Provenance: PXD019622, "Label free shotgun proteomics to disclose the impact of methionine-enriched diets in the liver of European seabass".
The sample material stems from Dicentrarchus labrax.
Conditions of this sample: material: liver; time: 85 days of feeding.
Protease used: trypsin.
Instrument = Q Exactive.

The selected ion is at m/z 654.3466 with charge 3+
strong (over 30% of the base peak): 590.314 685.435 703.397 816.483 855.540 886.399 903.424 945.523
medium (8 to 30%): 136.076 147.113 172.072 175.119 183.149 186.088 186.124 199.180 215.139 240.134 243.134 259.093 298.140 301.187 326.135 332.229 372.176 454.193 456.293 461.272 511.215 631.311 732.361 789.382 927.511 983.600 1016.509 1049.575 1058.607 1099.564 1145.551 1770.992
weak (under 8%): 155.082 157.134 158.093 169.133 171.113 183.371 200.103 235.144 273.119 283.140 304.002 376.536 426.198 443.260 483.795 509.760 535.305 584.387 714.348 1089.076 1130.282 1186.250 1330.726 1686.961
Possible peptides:
  KLEEMTGNIELLEEGKK [0.99]
Mods: none
Chemical formula: C84H145N21O30S
Precursor mass error: -0.4 ppm
Share of listed intensity explained: 63%
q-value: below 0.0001
Organism: Dicentrarchus labrax
Fragment ions: [(903.424, "b8+"), (816.483, "y7+"), (703.397, "y6+"), (945.523, "y8+"), (590.314, "y5+"), (886.399, "b8-NH3+"), (461.272, "y4+"), (243.134, "int. LE"), (332.229, "y3+"), (789.382, "b7+"), (147.113, "y1+"), (927.511, "y8-H2O+"), (215.139, "int. LE-CO"), (1145.551, "b10+"), (1016.509, "b9+"), (186.124, "int. GK"), (259.093, "int. EE"), (372.176, "int. LEE"), (1058.607, "y9+"), (732.361, "b6+"), (631.311, "b5+"), (172.072, "int. GN"), (1330.726, "y12+"), (443.260, "y4-H2O+"), (714.348, "b6-H2O+"), (273.119, "int. TGN")]